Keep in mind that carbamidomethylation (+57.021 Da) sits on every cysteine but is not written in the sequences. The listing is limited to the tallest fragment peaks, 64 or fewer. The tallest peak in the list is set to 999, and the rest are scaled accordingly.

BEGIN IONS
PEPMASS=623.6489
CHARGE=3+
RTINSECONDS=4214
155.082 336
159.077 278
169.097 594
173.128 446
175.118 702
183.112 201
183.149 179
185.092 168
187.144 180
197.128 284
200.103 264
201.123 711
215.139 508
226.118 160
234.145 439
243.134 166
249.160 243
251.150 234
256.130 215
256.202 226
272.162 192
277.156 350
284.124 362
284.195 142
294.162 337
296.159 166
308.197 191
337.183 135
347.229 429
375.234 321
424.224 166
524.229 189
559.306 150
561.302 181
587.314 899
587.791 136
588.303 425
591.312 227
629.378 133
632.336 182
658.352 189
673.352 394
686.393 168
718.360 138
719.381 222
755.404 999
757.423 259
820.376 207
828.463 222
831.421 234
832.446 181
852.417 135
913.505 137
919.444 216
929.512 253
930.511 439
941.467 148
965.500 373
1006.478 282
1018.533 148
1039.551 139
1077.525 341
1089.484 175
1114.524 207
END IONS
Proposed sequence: ASPMHPPLPGEPAPDISR
Estimated probability: 0.99
PTMs: none
Molecular formula: C82H129N23O25S
Precursor error: -0.1 ppm
Bonds covered: 10 of 17
Protein: Peptidase, S33 family (Rmet_1845, Q1LMA2)
Protein positions: 222-239
Observed mass: 1867.925 Da
Residues whose order the peaks leave open: A1-S2, M4-H5, P6-L8, G10-E11, P14-D15, I16-S17
Assigned peaks: 159.08 is b2, 175.12 is y1, 256.13 is b3, 284.12 is internal PGE, 294.16 is y5++, 308.20 is internal PPL, 375.23 is y3, 524.23 is b5, 587.31 is y5, 591.31 is internal PPLPGE, 658.35 is y6, 673.35 is y13++, 755.40 is y7, 831.42 is b8, 941.47 is y9, 1114.52 is b11

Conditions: Source organism: Cupriavidus metallidurans CH34. Sample conditions: medium: Tris-buffered mineral salt medium with sodium gluconate. Digestion was done with trypsin. Precursors were fragmented using HCD; instrument: Orbitrap Exploris 480.